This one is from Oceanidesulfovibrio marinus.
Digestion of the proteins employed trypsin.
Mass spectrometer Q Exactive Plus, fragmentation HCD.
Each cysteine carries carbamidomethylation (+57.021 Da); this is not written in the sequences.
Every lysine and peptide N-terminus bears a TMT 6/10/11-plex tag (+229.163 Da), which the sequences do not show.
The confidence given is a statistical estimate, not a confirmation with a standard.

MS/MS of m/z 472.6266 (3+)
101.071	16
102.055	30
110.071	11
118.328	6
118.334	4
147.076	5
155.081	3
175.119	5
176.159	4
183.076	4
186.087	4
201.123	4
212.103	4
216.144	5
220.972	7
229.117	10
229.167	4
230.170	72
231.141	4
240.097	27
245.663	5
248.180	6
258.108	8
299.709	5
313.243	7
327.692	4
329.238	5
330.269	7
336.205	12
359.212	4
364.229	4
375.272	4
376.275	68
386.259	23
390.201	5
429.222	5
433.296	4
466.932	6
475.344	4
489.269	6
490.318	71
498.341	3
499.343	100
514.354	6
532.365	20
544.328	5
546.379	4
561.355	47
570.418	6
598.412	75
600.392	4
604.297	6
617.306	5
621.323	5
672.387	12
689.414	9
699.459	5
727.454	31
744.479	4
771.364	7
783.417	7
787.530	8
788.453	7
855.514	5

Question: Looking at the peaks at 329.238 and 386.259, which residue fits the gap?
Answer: gap=57.021; residue=glycine (G); residue mass=57.021

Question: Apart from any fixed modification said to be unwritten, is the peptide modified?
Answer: No, there is none to report.

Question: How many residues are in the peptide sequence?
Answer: A total of 9 residues.

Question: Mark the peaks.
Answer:
m/z 376.28: y1 +K
m/z 490.32: y2 +N
m/z 245.66: y2^2+
m/z 561.36: y3 +A
m/z 689.41: y4 +Q
m/z 329.24: b1 +V
m/z 386.26: b2 +G
m/z 499.34: b3 +I
m/z 598.41: b4 +V
m/z 727.45: b5 +E
m/z 855.51: b6 +Q
m/z 672.39: y4-NH3
m/z 570.42: a4
m/z 699.46: a5
m/z 186.09: AN internal
m/z 201.12: VE-CO internal
m/z 229.12: VE internal
m/z 240.10: EQ-H2O internal
m/z 258.11: EQ internal
m/z 101.07: immonium Q
m/z 102.06: immonium E
m/z 230.17: intact tag

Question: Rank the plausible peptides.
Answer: VGIVEQANK
Reliability: 99%

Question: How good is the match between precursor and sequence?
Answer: Calculation gives m/z 472.6256, hence an error of +2.1 ppm.

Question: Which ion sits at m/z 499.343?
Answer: The peak at m/z 499.343 is the ion b3, which here means the first 3 residues (VGI), charge 1+.

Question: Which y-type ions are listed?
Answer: y1, y2, y3 and y4.